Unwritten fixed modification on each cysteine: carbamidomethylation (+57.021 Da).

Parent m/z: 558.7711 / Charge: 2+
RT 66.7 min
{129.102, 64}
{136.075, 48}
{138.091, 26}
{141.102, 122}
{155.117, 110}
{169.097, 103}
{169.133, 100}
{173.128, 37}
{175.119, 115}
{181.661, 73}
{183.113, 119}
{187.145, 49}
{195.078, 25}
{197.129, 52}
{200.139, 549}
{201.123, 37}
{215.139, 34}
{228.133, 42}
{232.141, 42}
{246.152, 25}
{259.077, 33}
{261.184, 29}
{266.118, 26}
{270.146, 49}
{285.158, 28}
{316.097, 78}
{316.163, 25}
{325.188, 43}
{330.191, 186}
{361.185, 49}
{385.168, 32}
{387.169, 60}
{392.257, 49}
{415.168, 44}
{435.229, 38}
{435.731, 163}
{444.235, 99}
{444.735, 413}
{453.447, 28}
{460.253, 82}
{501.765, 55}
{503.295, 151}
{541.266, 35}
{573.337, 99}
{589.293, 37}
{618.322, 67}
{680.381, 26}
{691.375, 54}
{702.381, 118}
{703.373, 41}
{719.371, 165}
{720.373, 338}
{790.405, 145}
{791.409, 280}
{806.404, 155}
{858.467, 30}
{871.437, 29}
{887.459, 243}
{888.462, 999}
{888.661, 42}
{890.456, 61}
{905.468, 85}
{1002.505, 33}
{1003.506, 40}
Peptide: [-17.0265]-QM[+15.9949]GVELVEGR (prob. 0.90)
Monoisotopic mass: 1115.5281 Da | Precursor mass error: -0.4 ppm | Matched intensity: 12% | Bonds covered: 8 of 9 | Order not shown by the fragments: Q1-M2
Peak labels: y1 at 175.12, b2-CH4SO at 195.08, y2 at 232.14, b2 at 259.08, b3 at 316.10, y3 at 361.19, a4 at 387.17, b4 at 415.17, y4 at 460.25, y5 at 573.34, y6 at 702.38, y8 at 858.47

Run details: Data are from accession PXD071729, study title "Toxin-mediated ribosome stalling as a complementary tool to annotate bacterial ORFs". The sample was obtained from Mycobacterium tuberculosis H37Rv. The proteins had been digested by trypsin. The data come from Orbitrap Eclipse.